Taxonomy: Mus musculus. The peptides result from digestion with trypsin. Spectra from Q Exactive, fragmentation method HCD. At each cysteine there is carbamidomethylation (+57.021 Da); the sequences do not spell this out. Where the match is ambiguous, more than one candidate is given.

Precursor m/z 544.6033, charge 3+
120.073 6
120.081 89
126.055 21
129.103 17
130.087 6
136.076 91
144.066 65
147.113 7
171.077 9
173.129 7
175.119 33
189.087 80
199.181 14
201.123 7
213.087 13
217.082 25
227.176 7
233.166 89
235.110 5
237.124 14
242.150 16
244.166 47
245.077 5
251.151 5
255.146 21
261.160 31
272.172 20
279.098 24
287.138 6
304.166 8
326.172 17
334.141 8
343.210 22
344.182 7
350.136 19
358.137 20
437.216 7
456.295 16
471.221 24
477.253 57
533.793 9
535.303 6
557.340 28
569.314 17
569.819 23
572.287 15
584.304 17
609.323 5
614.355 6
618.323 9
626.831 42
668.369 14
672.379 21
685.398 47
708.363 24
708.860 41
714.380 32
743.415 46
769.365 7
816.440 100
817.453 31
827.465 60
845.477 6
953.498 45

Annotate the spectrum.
{"175.119": "y1", "272.172": "y2", "343.210": "y3", "456.295": "y4", "557.340": "y5", "685.398": "y6", "816.440": "y7", "953.498": "y8", "477.253": "y8²⁺", "533.793": "y9²⁺", "569.314": "y10²⁺", "626.831": "y11²⁺", "708.363": "y12²⁺", "217.082": "b2", "255.146": "y2-NH3", "668.369": "y6-NH3", "189.087": "a2", "251.151": "LH internal", "279.098": "YD internal", "350.136": "YDA internal", "437.216": "DALH internal", "136.076": "Imm-Y", "569.819": "y10²⁺ iso1"}

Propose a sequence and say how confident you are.
  DTYDALHMQTLAPR, almost certain

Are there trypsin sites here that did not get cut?
None.

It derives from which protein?
T-cell surface glycoprotein CD3 zeta chain (Cd247, P24161), residues 151 to 164.

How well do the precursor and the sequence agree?
Theory gives m/z 544.5997; the error is then +6.6 ppm.

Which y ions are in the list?
y1, y2, y3, y4, y5, y6, y7, y8, y9, y10, y11 and y12.